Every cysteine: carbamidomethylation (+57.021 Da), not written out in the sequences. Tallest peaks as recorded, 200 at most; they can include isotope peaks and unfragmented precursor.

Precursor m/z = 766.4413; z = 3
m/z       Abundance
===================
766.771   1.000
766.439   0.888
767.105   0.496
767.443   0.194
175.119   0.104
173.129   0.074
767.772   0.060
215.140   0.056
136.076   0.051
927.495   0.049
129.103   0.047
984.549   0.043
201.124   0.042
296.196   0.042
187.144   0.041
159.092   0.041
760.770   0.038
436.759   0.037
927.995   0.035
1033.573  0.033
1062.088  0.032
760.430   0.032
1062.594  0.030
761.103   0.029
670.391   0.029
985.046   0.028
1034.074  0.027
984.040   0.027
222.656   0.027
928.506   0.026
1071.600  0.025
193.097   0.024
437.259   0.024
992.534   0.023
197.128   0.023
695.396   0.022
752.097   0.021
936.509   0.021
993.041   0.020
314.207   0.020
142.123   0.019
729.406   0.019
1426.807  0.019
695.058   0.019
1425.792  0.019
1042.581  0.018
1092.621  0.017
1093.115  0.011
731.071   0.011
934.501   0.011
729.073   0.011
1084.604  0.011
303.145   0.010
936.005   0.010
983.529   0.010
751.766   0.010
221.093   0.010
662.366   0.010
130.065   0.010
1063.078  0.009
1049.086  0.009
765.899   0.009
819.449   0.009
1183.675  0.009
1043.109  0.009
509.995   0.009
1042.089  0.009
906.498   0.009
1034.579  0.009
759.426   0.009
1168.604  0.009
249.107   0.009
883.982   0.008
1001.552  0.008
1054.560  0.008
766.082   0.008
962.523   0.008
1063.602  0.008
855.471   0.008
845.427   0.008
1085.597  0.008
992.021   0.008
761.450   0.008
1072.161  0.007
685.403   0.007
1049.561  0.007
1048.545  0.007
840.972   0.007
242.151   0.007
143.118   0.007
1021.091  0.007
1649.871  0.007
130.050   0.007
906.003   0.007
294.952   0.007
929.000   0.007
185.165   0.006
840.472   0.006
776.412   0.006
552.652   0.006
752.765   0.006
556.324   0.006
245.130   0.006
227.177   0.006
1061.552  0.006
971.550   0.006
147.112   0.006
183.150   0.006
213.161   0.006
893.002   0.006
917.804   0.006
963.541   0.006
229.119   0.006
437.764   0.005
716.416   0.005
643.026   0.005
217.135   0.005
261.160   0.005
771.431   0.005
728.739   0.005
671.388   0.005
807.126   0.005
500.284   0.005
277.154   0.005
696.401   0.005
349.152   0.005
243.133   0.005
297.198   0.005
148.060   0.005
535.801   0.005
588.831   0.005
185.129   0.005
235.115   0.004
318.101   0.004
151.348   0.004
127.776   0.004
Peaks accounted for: y1 175.12 | y3^2 222.66 | y5 759.43 | y6^2 436.76 | y7 1001.55 | y11^2 685.40 | y15^2 936.01 | y17^2 1042.09 | y17^3 695.06 | y18^2 1092.62 | y18^3 728.74 | b2 215.14 | b3 314.21 | b9^2 500.28 | b10^2 535.80 | b11 1183.68 | b13 1425.79 | b16^2 927.50 | b17^2 984.04 | b18^2 1062.09 | y4-NH3 556.32 | y6-NH3 855.47 | y7-H2O 983.53 | y13-NH3^2 819.45 | y14-NH3^2 883.98 | y17-NH3^2 1033.57 | b2-H2O 197.13 | b3-H2O 296.20 | a2 187.14 | p-H2O^3 760.43 | p^3 766.44 | internal TV-CO 173.13 | internal AL 185.13 | internal VL-CO 185.17 | internal TV 201.12 | internal VL 213.16 | internal LL 227.18 | internal LE 243.13 | imm(W) 159.09 | b3-H2O isotope 297.20 | y6^2 isotope 437.26 | y6^2 2nd isotope 437.76 | y17^3 isotope 695.40 | y18^3 isotope 729.07 | y18^3 2nd isotope 729.41 | p-H2O^3 isotope 760.77 | p-H2O^3 2nd isotope 761.10 | p^3 isotope 766.77 | p^3 2nd isotope 767.11 | p^3 3rd isotope 767.44 | b16^2 isotope 928.00 | y15^2 isotope 936.51 | b17^2 isotope 984.55 | b17^2 2nd isotope 985.05 | y17-NH3^2 isotope 1034.07 | y17-NH3^2 2nd isotope 1034.58 | b18^2 isotope 1062.59 | y18^2 isotope 1093.12 | b13 isotope 1426.81
ID: LTVLSEERAALLELWELRR (99%)
Modifications: none
Molecular formula: C103H173N29O30
Theoretical neutral mass: 2296.2903 Da
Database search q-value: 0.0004
Taxon: Homo sapiens
Precursor neutral mass: 2296.302 Da
Residues whose order the peaks leave open: S5-R8, W15-E16

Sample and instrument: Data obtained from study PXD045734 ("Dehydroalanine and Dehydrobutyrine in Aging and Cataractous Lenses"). The sample was taken from Homo sapiens. Experimental condition: material: lens fiber cells; extract: urea-insoluble fraction; lens region: inner nucleus. Protein digestion was performed with trypsin. Spectra from Q Exactive, fragmentation method HCD.